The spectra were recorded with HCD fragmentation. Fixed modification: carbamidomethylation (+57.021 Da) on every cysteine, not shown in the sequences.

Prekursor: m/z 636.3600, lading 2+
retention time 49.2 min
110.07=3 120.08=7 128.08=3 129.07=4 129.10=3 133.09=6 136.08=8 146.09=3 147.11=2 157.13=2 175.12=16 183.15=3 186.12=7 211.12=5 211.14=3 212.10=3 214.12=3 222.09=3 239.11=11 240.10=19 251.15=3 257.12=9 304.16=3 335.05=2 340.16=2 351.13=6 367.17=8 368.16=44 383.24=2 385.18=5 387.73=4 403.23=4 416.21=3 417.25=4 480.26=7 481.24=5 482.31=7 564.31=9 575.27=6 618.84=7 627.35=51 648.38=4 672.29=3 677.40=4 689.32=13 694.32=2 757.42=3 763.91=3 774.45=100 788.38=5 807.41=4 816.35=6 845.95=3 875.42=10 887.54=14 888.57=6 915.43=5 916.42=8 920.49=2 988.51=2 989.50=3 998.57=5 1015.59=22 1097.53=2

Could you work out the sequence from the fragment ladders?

The neutral mass calculated from the precursor m/z 636.3600 and charge 2+ is 1270.705 Da.

Beginning at water plus a proton (19.018), read the y ions from the C-terminus:
y1 175.12: +156.10 = R
y2 304.16: +129.04 = E
y3 417.25: +113.09 = L/I
y4 564.31: +147.06 = F
y5 677.40: +113.09 = L/I
y6 774.45: +97.05 = P
y8 1015.59: +241.14 = a gap that could be L/I + Q
Interval from the last y ion to the full peptide (MH+): 256.12 = possibly Q + Q

b series | from N-terminus | start H+ (1.007):
b2 257.12: +256.11 = possibly Q + Q
b3 385.18: +128.06 = Q

Given the precursor mass, the b ion at 385.18 and the y ion at 774.45 break bonds that are 113.09 apart: L/I

These singly charged ions give only part of the sequence: [gap 256.11]QLPLFLER. L is written for L/I.

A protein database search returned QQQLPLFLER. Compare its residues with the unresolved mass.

- QQ: calculated 256.117, observed 256.11
Peptide mass: 1270.703 Da (calculated).

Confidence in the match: confident, 99%
Marked peaks: 175.12 y1, 304.16 y2, 417.25 y3, 564.31 y4, 677.40 y5, 774.45 y6, 387.73 y6^2, 1015.59 y8, 257.12 b2, 385.18 b3, 757.42 y6-NH3, 998.57 y8-NH3, 239.11 b2-H2O, 240.10 b2-NH3, 367.17 b3-H2O, 368.16 b3-NH3, 480.26 b4-H2O, 481.24 b4-NH3, 627.35 p-H2O^2, 183.15 int(LP-CO), 211.14 int(LP), 120.08 immonium F